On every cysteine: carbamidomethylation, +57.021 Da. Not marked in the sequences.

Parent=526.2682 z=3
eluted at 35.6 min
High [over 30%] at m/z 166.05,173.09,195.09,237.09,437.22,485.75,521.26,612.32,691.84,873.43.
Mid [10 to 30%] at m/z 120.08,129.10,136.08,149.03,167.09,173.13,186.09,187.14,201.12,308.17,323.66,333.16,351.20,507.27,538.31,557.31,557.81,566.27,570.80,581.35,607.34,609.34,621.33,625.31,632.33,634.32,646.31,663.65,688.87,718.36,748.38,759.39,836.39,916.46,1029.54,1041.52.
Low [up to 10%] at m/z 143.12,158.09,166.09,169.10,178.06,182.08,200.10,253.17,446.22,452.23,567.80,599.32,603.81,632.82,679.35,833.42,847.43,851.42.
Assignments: 166.05 [y1 +M(ox)], 237.09 [y2 +A], 195.09 [b2 +GH], 308.17 [b3 +I], 646.31 [b7], 323.66 [b7^2+], 759.39 [b8 +I], 873.43 [b9 +N], 437.22 [b9^2+], 485.75 [b10^2+ +P], 1041.52 [b11 +A], 521.26 [b11^2+], 570.80 [b12^2+ +V], 173.09 [y2-CH4SO], 612.32 [b13-H2O^2+], 167.09 [a2], 169.10 [internal PA], 173.13 [internal IS-CO], 201.12 [internal IS]
Candidate: GHISGGHINPAVTVAM(ox)
Reliability: secure
Also possible: none
PTMs: oxidation on M16
Precursor mass error: +0.0 ppm
Protein match: Aquaporin-4 (AQP4, P55087)
Taxon: Homo sapiens
Cleavage: one end was not made by the enzyme
Stretches of unproven order: G1-H2, S4-H7, T13-V14

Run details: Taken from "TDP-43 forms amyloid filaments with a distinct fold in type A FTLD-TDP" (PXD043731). Source species: Homo sapiens. Cleavage enzyme: chymotrypsin. These are HCD spectra acquired on Orbitrap Eclipse.